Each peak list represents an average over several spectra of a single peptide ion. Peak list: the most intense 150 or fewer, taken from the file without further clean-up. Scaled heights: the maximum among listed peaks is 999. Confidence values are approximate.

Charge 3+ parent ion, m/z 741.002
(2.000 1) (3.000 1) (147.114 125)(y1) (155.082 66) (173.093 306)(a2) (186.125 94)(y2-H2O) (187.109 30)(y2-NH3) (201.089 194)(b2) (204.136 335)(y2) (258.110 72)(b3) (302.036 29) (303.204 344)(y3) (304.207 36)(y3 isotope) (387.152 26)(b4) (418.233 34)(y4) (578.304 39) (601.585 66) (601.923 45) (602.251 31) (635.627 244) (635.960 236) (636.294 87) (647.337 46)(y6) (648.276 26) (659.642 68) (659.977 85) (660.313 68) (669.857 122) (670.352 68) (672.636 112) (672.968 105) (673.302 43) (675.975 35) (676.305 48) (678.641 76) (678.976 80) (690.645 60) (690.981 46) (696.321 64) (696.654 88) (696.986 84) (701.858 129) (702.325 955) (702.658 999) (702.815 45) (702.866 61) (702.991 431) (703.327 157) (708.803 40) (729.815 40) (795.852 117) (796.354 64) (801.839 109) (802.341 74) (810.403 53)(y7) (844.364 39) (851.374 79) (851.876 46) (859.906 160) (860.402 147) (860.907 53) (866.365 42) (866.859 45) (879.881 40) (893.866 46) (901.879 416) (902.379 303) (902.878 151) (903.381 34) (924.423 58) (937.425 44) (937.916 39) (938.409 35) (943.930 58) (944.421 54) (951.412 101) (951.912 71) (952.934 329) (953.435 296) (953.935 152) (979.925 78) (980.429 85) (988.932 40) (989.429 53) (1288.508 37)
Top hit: AEGEKC[Carbamidomethyl]PRC[Carbamidomethyl]WHYTQDVGK [high]
Modifications: carbamidomethylation on C6 and carbamidomethylation on C9 | Molecular formula: C94H141N29O30S2 | Share of listed intensity explained: 17% | Bond coverage: 9 of 17 | From protein: Isoleucine--tRNA ligase (ileS, P00956) | Species: Escherichia coli

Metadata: Origin (species): Escherichia coli. The peptide ions were fragmented by HCD.